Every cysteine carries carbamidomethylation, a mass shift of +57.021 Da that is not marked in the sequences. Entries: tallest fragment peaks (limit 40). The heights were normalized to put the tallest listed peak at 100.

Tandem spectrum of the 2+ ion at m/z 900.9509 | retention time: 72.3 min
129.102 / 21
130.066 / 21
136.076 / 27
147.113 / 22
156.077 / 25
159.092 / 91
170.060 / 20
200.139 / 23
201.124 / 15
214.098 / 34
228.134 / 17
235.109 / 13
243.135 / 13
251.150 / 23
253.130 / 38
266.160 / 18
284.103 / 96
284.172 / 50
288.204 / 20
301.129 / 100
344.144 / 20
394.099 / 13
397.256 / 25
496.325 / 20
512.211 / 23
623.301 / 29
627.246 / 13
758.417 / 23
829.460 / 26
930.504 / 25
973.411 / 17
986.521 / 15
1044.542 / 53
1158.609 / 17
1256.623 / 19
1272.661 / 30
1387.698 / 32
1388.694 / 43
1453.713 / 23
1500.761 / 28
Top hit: WNIDDINTAFDVLHK (99%)
Modified residues: none
Calculated mass: 1799.8842 Da
Error: +1.7 ppm
Bond coverage: 11 of 14
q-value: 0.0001
Residues whose order the peaks leave open: W1-N2, D5-I6, F10-D11
Explained peaks:
- y(1), 147.113
- y(2), 284.172
- y(3), 397.256
- y(4), 496.325
- y(6), 758.417
- y(7), 829.460
- y(8), 930.504
- y(9), 1044.542
- y(11), 1272.661
- y(12), 1387.698
- y(13), 1500.761
- b(2), 301.129
- y(1)-H2O, 129.102
- y(2)-H2O, 266.160
- b(2)-NH3, 284.103
- b(4)-NH3, 512.211
- b(5)-NH3, 627.246
- int(NI-CO), 200.139
- int(NI), 228.134
- int(LH), 251.150
- int(IDD), 344.144
- immonium W, 159.092
- y(12) iso1, 1388.694

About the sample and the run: Peptides were generated by digestion with trypsin. Fragmentation type: HCD.